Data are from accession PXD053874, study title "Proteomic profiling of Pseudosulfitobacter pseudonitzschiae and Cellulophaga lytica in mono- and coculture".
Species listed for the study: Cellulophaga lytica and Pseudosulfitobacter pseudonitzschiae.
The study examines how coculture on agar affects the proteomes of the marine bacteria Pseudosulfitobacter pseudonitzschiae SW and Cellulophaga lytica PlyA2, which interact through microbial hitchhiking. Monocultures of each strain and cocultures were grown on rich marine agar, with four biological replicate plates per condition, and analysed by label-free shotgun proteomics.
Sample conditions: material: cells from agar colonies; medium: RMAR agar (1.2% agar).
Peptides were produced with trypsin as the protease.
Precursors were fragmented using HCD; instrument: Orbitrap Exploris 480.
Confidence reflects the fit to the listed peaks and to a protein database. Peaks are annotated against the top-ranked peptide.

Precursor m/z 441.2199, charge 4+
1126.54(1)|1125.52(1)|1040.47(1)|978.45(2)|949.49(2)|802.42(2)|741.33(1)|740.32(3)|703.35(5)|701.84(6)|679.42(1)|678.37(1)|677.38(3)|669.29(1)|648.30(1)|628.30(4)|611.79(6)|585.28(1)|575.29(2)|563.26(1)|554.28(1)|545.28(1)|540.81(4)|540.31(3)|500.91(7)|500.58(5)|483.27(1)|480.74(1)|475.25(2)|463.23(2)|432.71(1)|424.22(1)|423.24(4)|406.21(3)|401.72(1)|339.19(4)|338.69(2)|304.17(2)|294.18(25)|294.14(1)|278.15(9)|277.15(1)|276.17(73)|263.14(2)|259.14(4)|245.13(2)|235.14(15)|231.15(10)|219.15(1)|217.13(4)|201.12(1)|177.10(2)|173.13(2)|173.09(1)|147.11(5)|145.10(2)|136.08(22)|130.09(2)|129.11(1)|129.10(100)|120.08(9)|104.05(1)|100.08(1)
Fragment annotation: y_1 +K 147.11 | y_2 +M 278.15 | y_5 +EFD 669.29 | y_8^2+ +GKA 463.23 | y_9 +D 1040.47 | y_11^2+ +SK 628.30 | y_12^2+ +F 701.84 | y_13^3+ +P 500.58 | b_2 +YV 263.14 | y_1-H2O 129.10 | y_1-NH3 130.09 | b_2-H2O 245.13 | a_2 235.14 | M immonium 104.05 | F immonium 120.08 | Y immonium 136.08 | y_13^3+ 13C 500.91
Assignment: YVPFSKDGKAEFDMK
Match probability: 99%
Other possibilities: n/a
PTMs: none; Elemental formula: C81H120N18O24S; Calculated monoisotopic mass: 1760.8444 Da; Precursor error: +3.5 ppm; Intensity explained: 50%; Backbone bonds with an ion: 8 of 14; Protein's organism: Cellulophaga lytica; Order not fixed by the main ion series: Y1-V2, S5-K6, G8-A10, E11-D13